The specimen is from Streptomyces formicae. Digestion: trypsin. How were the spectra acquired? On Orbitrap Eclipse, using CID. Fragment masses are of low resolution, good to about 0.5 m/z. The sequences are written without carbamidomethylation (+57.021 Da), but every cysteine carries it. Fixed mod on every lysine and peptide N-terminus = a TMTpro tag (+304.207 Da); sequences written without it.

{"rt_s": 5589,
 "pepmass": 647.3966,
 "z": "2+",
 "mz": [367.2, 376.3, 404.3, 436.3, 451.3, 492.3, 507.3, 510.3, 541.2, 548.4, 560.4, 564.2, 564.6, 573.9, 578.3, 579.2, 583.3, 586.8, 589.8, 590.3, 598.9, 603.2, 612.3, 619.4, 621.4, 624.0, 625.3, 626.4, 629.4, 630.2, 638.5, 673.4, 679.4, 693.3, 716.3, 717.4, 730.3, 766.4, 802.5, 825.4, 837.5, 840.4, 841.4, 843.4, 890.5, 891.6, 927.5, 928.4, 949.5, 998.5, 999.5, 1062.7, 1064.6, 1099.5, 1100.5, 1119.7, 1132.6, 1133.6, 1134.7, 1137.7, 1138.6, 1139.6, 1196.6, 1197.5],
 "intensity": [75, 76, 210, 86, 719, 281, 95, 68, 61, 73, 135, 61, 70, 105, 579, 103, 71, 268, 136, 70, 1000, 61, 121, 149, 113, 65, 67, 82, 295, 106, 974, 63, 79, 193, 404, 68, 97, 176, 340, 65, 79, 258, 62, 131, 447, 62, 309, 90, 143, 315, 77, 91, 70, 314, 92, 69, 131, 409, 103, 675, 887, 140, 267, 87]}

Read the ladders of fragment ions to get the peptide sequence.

With m/z 647.3966 and charge 2+, the precursor has a neutral mass of 1292.779 Da.

y series, C-terminal end first, starting from the mass of water plus a proton (19.018):
y? 492.3: +473.3 = a gap, left open
y? 621.4: +129.1 = E
y? 890.5: +269.1 = possibly L/I + R
From the last y ion to the whole peptide (MH+): 403.3 = V with the terminal +304.21

The b series goes from the N-terminus, and its starting value is a proton (1.007):
b1 404.3: +403.3 = V with the terminal +304.21
b? 560.4: +156.1 = possibly R, or G + V
b? 673.4: +113.0 = L/I
b? 802.5: +129.1 = E
b? 949.5: +147.0 = F
b? 1062.7: +113.2 = L/I
b? 1119.7: +57.0 = G
Between the last b ion and the whole peptide (MH+ - H2O): 156.1 = R

Putting the steps together: V<156.1>LEFLGR. This is not a full sequence. Any L could be I.

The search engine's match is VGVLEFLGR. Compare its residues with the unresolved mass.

Gap 156.1 -> GV (156.090)
Total: 1292.778 Da calculated, 1292.779 Da from the precursor.

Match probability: 0.99
Matched peaks: 376.3 a1, 404.3 b1, 492.3 y4, 560.4 b3, 603.2 y5-H2O, 621.4 y5, 638.5 parent-H2O++, 673.4 b4, 802.5 b5, 890.5 y8, 891.6 y8 isotope, 949.5 b6, 1062.7 b7, 1119.7 b8